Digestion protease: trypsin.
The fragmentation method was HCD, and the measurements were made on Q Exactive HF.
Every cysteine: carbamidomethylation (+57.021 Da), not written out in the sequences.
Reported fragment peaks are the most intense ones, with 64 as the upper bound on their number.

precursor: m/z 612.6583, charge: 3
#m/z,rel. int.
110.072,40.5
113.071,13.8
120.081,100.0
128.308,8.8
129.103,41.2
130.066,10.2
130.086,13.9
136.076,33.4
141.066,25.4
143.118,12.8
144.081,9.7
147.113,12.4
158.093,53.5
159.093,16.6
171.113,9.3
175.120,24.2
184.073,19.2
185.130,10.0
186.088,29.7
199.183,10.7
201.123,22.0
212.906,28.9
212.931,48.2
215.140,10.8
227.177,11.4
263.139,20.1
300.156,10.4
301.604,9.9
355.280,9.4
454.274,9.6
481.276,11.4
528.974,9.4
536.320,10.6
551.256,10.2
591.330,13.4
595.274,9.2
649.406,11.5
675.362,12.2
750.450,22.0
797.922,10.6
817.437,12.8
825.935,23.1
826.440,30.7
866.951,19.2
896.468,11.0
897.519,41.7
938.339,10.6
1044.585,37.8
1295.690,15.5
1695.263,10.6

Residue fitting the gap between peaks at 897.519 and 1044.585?
The interval measures 147.066 and matches phenylalanine (F), residue mass 147.068.

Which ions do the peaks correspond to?
175.12 -> y1, 536.32 -> y4, 649.41 -> y5, 750.45 -> y6, 897.52 -> y7, 1044.59 -> y8, 591.33 -> y9^2+, 1295.69 -> y10, 825.94 -> y14^2+, 186.09 -> b2, 675.36 -> y11-NH3^2+, 817.44 -> y14-NH3^2+, 158.09 -> a2, 185.13 -> IA internal, 215.14 -> TL internal, 110.07 -> imm. H, 120.08 -> imm. F, 826.44 -> y14^2+ 13C

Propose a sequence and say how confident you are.
NAGNIANHFFTLTFLR - 0.99